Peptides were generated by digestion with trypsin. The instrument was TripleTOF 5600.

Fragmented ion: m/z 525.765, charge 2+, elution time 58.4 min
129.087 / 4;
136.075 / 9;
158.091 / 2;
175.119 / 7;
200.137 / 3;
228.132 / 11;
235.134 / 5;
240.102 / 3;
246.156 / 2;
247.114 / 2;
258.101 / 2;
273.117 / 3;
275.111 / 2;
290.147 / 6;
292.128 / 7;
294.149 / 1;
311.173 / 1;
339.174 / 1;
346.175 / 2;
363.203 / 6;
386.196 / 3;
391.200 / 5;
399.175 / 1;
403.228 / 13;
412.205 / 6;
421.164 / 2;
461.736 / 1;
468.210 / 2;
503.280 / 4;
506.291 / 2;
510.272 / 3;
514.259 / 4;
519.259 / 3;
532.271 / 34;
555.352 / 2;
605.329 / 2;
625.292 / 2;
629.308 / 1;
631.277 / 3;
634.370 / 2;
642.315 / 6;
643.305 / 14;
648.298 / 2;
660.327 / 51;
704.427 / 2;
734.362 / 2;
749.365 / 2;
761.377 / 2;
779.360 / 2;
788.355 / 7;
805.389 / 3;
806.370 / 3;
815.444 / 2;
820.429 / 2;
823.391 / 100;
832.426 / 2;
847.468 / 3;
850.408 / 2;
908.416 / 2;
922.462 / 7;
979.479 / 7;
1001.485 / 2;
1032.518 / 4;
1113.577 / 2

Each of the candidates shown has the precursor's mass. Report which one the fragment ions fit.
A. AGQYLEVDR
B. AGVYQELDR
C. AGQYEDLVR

B - AGVYQELDR.

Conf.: 0.99
Fragment ions: 136.08 immonium Y | 158.09 y1-NH3 | 175.12 y1 | 200.14 a3 | 228.13 b3 | 273.12 y2-NH3 | 290.15 y2 | 292.13 int. YQ | 363.20 a4 | 386.20 y3-NH3 | 391.20 b4 | 403.23 y3 | 412.21 y6++ | 461.74 y7++ | 514.26 y4-H2O | 519.26 b5 | 532.27 y4 | 631.28 b6-NH3 | 642.32 y5-H2O | 643.31 y5-NH3 | 648.30 b6 | 660.33 y5 | 761.38 b7 | 805.39 y6-H2O | 806.37 y6-NH3 | 823.39 y6 | 922.46 y7 | 979.48 y8